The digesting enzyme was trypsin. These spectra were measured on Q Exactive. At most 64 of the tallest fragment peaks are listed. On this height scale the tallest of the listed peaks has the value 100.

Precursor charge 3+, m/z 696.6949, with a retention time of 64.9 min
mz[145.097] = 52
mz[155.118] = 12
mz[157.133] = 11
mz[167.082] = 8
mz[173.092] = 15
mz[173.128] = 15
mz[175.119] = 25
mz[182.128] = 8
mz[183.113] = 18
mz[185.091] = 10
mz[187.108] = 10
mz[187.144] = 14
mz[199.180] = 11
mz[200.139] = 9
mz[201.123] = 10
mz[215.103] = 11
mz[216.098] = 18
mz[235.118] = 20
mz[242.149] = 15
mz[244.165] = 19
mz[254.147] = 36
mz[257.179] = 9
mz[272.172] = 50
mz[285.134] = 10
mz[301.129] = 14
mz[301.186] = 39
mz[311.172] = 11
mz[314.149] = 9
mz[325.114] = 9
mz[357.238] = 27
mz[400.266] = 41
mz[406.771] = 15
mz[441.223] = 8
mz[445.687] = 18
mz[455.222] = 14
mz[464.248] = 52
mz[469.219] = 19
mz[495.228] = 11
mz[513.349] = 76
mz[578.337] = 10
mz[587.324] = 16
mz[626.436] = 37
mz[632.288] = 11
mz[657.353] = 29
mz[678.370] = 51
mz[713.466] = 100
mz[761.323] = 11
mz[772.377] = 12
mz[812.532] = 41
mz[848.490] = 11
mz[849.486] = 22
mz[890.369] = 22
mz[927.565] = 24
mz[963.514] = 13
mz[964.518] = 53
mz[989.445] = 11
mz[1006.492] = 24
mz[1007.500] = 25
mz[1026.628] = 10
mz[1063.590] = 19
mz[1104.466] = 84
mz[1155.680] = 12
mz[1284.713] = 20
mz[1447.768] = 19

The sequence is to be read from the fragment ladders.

The neutral mass calculated from the precursor m/z 696.6949 and charge 3+ is 2087.063 Da.

y ions, from the C-terminus, starting at water plus a proton (19.018):
y1 175.119: +156.101 = R
y2 272.172: +97.053 = P
y3 400.266: +128.094 = K
y4 513.349: +113.083 = L/I
y5 626.436: +113.087 = L/I
y6 713.466: +87.030 = S
y7 812.532: +99.066 = V
y8 927.565: +115.033 = D
y9 1026.628: +99.063 = V
y10 1155.680: +129.052 = E
y11 1284.713: +129.033 = E
y12 1447.768: +163.055 = Y
Intact peptide (MH+) less the final y ion: 640.30 = residues not identified by this step

The steps fix [640.30 Da]YEEVDVSLLKPR, where a mass stands for residues that they leave open. Read L as L or I.

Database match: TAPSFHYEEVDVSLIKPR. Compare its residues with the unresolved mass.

The gap of 640.30 is TAPSFH, calculated 640.297.
Whole peptide: calculated 2087.069 Da, measured 2087.063.

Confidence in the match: 0.99
Explained peaks: 175.119 y1+, 272.172 y2+, 400.266 y3+, 513.349 y4+, 257.179 y4++, 626.436 y5+, 713.466 y6+, 357.238 y6++, 812.532 y7+, 406.771 y7++, 927.565 y8+, 1026.628 y9+, 1155.680 y10+, 578.337 y10++, 1284.713 y11+, 1447.768 y12+, 173.092 b2+, 145.097 a2+, 242.149 a3+, 167.082 internal-PS-H2O, 185.091 internal-PS, 187.108 internal-VS, 215.103 internal-VD, 285.134 internal-FH, 301.129 internal-HY, 469.219 internal-PSFH, 761.323 internal-PSFHYE
Probable second peptide in the scan: LSQVDGITIYGPK/2 at m/z 695.88, with 201.123 b2+, 244.165 y2+, 301.186 y3+, 464.248 y4+, 848.490 y8+, 963.514 y9+